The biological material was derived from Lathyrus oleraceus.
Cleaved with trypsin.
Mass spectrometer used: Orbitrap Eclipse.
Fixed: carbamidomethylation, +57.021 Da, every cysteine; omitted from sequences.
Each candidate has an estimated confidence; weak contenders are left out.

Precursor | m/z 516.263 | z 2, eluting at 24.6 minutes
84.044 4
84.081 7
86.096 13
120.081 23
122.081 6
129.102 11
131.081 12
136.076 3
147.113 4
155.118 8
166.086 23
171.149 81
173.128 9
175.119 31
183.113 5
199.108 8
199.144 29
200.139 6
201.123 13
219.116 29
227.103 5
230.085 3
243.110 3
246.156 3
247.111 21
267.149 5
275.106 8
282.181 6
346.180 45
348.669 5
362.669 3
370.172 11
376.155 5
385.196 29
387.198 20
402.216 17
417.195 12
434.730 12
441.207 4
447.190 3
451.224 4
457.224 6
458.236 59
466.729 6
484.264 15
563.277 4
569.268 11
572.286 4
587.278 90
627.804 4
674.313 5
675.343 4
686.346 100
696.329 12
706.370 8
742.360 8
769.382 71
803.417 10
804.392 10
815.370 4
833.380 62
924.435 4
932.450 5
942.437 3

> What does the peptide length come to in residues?
The peptide is 9 residues long.

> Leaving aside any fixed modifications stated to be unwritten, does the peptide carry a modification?
Yes. Modification list: oxidation on M3.

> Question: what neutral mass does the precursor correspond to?
A neutral mass of 1030.511 Da follows from (m/z − 1.00728) × 2.

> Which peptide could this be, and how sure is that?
{"VVM(+15.99)VEAPDR": "99%"}

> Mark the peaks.
175.12 → y1 +R
387.20 → y3 +PD
458.24 → y4 +A
587.28 → y5 +E
686.35 → y6 +V
833.38 → y7 +M(+15.99)
417.20 → y7^2
932.45 → y8 +V
466.73 → y8^2
199.14 → b2 +VV
346.18 → b3 +M(+15.99)
370.17 → y3-NH3
441.21 → y4-NH3
569.27 → y5-H2O
769.38 → y7-CH4SO
815.37 → y7-H2O
385.20 → y7-CH4SO^2
434.73 → y8-CH4SO^2
282.18 → b3-CH4SO
171.15 → a2
484.26 → prec-CH4SO^2
219.12 → internal VM(+15.99)-CO
247.11 → internal VM(+15.99)
376.16 → internal M(+15.99)VE
447.19 → internal M(+15.99)VEA
84.04 → imm(E-H2O)

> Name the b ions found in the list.
b2 and b3.

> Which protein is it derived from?
ATP-dependent zinc metalloprotease FTSH 9 (KIW84_054568, A0A9D4WTE8, Pisum sativum), residues 476 to 484.